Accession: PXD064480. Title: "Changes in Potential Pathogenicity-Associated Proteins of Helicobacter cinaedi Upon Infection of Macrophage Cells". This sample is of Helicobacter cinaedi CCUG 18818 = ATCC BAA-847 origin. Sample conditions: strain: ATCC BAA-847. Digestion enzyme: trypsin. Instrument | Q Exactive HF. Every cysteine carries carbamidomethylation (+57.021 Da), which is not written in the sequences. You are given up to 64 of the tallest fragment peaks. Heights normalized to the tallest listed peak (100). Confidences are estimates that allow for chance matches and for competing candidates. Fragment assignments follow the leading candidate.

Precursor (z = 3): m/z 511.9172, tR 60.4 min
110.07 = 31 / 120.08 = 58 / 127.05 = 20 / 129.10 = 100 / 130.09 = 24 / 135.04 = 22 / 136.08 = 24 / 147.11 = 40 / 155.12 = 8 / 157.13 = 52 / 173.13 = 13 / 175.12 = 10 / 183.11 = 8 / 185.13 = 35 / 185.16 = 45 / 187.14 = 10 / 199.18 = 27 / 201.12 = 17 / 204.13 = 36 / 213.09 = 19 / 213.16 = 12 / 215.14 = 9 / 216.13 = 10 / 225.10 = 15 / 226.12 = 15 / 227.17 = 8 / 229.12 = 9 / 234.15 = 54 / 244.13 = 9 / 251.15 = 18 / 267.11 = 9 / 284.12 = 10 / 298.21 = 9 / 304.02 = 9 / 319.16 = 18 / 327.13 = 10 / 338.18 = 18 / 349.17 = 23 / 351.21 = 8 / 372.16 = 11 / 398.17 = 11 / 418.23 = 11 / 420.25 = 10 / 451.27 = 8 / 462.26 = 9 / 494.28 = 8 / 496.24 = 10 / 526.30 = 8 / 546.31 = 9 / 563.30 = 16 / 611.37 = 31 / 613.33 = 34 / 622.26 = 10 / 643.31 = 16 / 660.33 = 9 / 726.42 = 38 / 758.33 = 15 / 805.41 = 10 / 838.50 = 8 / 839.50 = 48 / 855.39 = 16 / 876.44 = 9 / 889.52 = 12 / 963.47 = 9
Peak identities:
110.07 imm. H
120.08 imm. F
129.10 y1-H2O
130.09 y1-NH3
147.11 y1
216.13 a2
226.12 b2-H2O
234.15 y2
244.13 b2
284.12 int APD
349.17 y3
398.17 int NAPD
496.24 y4
643.31 y5
758.33 y6
855.39 y7
Match: DKHLNAPDFFDSK 0.99
Modified residues: none
Theoretical neutral mass: 1532.7260 Da
Matched intensity: 35%
Backbone bonds with an ion: 8 of 12
Protein match: YceI-like domain protein (HCBAA847_0086, A0AAI8QF86)
Location: 82-94
Protein's organism: Helicobacter cinaedi
Residues whose order the peaks leave open: D1-K2, H3-A6